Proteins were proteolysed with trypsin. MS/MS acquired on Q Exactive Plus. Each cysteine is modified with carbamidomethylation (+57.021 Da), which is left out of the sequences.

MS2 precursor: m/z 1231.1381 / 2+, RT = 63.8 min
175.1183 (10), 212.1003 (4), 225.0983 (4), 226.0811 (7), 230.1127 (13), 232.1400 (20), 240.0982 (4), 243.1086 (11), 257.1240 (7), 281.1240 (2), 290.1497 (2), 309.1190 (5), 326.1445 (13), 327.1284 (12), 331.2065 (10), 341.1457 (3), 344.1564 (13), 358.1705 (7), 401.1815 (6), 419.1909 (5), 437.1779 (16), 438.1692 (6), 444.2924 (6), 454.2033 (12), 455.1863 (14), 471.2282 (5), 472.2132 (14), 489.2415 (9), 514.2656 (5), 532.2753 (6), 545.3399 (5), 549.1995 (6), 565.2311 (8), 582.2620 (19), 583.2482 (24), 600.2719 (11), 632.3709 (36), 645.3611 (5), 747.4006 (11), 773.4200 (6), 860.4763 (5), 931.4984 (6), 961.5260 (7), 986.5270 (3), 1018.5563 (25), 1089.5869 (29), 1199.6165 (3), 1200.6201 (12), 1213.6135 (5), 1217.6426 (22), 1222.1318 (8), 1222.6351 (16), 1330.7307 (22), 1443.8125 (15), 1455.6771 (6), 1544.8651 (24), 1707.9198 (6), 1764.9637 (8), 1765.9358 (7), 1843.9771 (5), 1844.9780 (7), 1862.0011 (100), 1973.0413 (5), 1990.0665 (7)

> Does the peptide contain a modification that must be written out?
None to report.

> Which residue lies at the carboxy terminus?
The residue is arginine (R).

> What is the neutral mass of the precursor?
2460.262 Da, calculated as (m/z − 1.00728) × 2.

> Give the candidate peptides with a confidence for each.
1) QNTQQPGYTLLQAGTLDSTIVGR | 99%

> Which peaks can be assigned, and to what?
175.1183 y(1); 232.1400 y(2); 331.2065 y(3); 444.2924 y(4); 545.3399 y(5); 632.3709 y(6); 747.4006 y(7); 860.4763 y(8); 961.5260 y(9); 1018.5563 y(10); 1089.5869 y(11); 1217.6426 y(12); 1330.7307 y(13); 1443.8125 y(14); 1544.8651 y(15); 1707.9198 y(16); 1764.9637 y(17); 1862.0011 y(18); 931.4984 y(18)^2; 1990.0665 y(19); 243.1086 b(2); 344.1564 b(3); 472.2132 b(4); 600.2719 b(5); 1200.6201 y(12)-17; 1843.9771 y(18)-18; 1844.9780 y(18)-17; 1973.0413 y(19)-17; 986.5270 y(19)-18^2; 225.0983 b(2)-18; 226.0811 b(2)-17; 326.1445 b(3)-18; 327.1284 b(3)-17; 454.2033 b(4)-18; 455.1863 b(4)-17; 582.2620 b(5)-18; 583.2482 b(5)-17; 1222.1318 parent-18^2; 1222.6351 parent-17^2; 212.1003 int(TQ-18); 230.1127 int(TQ); 257.1240 int(QQ); 358.1705 int(TQQ); 419.1909 int(PGYT); 532.2753 int(PGYTL); 645.3611 int(PGYTLL)

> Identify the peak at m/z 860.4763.
Peak at m/z 860.4763, assigned y(8): the last 8 residues (LDSTIVGR), charge 1+.